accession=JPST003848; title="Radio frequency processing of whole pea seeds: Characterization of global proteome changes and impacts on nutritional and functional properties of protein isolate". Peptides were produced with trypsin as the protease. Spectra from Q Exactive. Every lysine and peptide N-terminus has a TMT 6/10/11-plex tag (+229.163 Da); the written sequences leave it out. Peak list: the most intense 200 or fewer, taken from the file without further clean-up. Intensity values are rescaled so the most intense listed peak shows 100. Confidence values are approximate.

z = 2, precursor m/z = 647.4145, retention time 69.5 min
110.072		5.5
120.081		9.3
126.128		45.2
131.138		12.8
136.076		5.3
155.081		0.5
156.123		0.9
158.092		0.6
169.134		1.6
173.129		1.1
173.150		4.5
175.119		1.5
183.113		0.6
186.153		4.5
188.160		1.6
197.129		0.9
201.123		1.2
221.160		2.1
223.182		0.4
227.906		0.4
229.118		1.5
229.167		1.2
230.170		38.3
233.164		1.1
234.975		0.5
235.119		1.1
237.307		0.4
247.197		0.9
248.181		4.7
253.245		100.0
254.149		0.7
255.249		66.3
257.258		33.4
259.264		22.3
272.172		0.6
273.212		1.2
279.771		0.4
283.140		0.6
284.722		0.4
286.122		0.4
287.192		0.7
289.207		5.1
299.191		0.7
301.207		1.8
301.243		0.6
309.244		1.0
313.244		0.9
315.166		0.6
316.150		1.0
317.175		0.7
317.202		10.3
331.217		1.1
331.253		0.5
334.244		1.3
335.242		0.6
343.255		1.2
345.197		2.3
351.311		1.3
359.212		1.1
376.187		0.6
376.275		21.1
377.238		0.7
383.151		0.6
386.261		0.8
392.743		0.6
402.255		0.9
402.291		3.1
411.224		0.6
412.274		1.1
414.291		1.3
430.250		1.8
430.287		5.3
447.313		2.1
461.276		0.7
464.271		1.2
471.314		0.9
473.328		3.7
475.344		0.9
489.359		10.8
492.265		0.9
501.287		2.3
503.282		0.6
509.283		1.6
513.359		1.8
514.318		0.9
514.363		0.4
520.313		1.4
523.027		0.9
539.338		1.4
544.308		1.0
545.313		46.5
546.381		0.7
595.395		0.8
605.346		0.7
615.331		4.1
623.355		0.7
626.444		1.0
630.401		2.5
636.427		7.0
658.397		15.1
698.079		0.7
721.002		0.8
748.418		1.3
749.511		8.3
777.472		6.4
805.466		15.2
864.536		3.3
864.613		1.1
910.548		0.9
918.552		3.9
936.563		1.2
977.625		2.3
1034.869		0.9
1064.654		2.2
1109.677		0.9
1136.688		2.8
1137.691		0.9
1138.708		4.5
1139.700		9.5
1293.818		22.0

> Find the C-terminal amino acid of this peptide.
Lysine, i.e. K.

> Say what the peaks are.
376.275 = y(1); 489.359 = y(2); 636.427 = y(3); 749.511 = y(4); 864.536 = y(5); 977.625 = y(6); 317.202 = b(1); 430.287 = b(2); 545.313 = b(3); 658.397 = b(4); 805.466 = b(5); 918.552 = b(6); 412.274 = b(2)-H2O; 289.207 = a(1); 402.291 = a(2); 630.401 = a(4); 777.472 = a(5); 1293.818 = precursor; 376.187 = int DLF; 120.081 = imm F; 230.170 = intact tag; 126.128 = tag reporter; 131.138 = tag reporter

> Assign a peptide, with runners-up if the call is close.
SLDLFLK
Confidence in the match: 98%

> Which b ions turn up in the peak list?
b1, b2, b3, b4, b5 and b6.